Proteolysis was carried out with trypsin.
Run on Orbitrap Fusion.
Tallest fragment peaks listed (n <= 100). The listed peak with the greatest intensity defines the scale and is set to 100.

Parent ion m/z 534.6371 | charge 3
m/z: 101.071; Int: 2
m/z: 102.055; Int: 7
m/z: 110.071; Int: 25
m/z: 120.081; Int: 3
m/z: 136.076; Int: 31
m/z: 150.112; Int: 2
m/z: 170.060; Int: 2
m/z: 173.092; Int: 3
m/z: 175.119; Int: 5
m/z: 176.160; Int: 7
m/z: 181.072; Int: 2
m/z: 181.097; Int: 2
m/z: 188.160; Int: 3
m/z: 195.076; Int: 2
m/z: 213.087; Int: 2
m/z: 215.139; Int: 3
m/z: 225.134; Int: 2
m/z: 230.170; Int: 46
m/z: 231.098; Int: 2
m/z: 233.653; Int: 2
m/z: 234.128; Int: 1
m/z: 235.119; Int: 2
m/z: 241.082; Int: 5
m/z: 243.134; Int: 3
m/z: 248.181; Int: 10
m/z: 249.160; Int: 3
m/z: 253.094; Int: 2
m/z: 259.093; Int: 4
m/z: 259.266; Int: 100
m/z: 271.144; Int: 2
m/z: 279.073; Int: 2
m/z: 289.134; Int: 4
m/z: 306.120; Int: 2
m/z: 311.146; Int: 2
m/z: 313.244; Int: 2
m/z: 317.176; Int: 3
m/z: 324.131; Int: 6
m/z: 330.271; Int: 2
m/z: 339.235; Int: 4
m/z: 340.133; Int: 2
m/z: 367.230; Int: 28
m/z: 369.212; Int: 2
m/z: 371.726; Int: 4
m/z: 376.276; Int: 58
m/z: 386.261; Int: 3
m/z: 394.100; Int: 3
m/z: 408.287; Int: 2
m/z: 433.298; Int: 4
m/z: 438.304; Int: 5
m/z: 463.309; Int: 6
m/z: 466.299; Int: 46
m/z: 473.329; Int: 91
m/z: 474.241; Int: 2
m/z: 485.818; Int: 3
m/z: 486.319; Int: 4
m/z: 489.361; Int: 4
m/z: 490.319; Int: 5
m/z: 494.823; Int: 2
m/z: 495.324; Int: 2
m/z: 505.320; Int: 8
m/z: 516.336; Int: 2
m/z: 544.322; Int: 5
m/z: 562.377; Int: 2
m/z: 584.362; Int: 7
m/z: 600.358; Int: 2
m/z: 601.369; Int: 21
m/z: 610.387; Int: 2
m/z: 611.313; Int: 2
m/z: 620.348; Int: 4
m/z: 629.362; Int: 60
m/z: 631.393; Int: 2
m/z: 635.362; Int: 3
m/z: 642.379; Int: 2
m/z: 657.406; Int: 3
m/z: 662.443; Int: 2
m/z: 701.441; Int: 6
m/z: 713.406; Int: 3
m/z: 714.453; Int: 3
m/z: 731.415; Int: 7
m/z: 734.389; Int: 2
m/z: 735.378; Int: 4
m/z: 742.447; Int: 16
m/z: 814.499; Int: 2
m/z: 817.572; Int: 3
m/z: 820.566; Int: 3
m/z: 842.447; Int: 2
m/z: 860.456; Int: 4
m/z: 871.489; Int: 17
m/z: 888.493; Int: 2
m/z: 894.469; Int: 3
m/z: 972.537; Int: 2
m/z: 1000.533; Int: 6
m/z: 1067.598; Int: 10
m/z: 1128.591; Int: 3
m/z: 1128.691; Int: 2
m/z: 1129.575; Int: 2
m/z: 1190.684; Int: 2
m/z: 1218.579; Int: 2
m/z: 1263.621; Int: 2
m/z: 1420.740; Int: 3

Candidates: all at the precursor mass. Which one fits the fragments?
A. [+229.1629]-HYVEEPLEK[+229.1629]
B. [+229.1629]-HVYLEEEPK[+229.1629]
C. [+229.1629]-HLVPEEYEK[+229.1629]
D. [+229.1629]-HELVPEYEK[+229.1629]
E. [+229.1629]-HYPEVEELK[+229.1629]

Answer: B
b and y ion matches: 4 for A, 13 for B, 3 for C, 4 for D and 3 for E.

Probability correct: 99%
Labelled peaks: y1 (376.276); y2 (473.329); y4 (731.415); y5 (860.456); b1 (367.230); b2 (466.299); b2++ (233.653); b3 (629.362); b4 (742.447); b4++ (371.726); b5 (871.489); b6 (1000.533); b7 (1129.575); y3-H2O (584.362); y4-H2O (713.406); y5-H2O (842.447); a1 (339.235); a2 (438.304); a3 (601.369); a4 (714.453); a6 (972.537); int. LE-CO (215.139); int. EE-CO (231.098); int. EE-H2O (241.082); int. LE (243.134); int. EE (259.093); immonium E (102.055); immonium H (110.071); immonium Y (136.076); cleaved tag (230.170)